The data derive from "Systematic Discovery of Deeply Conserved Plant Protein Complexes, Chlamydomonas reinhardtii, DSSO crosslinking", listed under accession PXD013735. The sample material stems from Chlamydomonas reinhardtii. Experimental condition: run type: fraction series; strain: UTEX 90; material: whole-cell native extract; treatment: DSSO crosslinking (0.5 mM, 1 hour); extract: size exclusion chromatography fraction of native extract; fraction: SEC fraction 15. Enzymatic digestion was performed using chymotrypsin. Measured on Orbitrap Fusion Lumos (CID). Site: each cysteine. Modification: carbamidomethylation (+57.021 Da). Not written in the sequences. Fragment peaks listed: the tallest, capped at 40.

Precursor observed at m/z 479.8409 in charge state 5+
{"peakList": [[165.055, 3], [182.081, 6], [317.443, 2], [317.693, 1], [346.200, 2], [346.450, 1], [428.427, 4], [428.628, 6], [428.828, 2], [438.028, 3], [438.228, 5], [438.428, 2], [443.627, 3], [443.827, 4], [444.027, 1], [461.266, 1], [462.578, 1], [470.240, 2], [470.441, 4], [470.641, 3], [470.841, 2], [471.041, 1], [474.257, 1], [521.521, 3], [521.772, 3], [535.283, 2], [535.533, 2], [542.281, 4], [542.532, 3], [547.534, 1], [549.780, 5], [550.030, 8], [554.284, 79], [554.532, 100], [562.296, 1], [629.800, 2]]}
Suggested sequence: RIVISRRRNDDEDAKEEMY 60%
Annotated peaks:
y1+	182.081
b11+++	461.266